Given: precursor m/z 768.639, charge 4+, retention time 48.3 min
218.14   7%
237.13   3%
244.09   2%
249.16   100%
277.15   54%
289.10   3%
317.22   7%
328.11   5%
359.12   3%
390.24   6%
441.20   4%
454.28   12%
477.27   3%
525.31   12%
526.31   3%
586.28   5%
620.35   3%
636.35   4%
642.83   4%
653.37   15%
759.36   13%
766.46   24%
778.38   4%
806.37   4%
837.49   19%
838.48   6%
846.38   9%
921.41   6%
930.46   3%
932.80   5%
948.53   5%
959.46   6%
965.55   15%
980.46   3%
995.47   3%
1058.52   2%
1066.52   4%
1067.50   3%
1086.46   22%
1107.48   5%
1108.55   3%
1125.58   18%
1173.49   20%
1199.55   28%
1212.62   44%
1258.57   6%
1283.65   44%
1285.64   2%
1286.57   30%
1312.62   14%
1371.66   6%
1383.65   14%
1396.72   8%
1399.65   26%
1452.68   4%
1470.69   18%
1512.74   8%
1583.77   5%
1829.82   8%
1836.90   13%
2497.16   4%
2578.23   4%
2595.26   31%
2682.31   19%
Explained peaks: 237.13 is int. HV | 249.16 is a2+ | 277.15 is b2+ | 289.10 is int. C(+57.02)Q | 317.22 is y3+ | 328.11 is int. PDD | 390.24 is b3+ | 441.20 is int. PDDI | 454.28 is y4+ | 477.27 is b4+ | 525.31 is y5+ | 636.35 is y6-NH3+ | 653.37 is y6+ | 766.46 is y7+ | 837.49 is y8+ | 930.46 is b18++ | 948.53 is y9-NH3+ | 965.55 is y9+ | 1058.52 is y20++ | 1108.55 is y10-NH3+ | 1125.58 is y10+ | 1212.62 is y11+ | 1283.65 is y12+ | 1396.72 is y13+ | 2578.23 is y25-NH3+ | 2595.26 is y25+ | 2682.31 is y26+
Proposed peptide: YIISPTSGHAAHPDDIIASC(+57.02)QALQAHVAK
Reliability: very high, 99%
Mods: carbamidomethylation on C20; Intensity explained: 59%; Protein: Uncharacterized protein (SMACR_03128, A0A8S8ZU65); Residues: 99-127; Measured neutral mass: 3070.527 Da; Residues whose order the peaks leave open: Y1-I2, P5-H9, A10-I16, V27-K29

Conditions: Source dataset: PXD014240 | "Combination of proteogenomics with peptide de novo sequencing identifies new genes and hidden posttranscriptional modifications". The analysed material came from Sordaria macrospora. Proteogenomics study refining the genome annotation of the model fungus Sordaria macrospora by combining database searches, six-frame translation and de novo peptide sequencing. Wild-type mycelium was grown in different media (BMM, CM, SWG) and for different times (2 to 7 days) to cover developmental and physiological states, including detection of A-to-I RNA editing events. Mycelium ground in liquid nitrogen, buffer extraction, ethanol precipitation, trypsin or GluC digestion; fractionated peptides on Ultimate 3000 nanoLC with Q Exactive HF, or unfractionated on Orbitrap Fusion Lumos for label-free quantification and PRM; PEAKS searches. Conditions of this sample: strain: R19027 (wild type); genotype: wild type; genome: PRJNA391581; material: mycelium; time: 7 days; medium: BMM liquid medium; method: trypsin digestion, pH 8. Protease used: trypsin.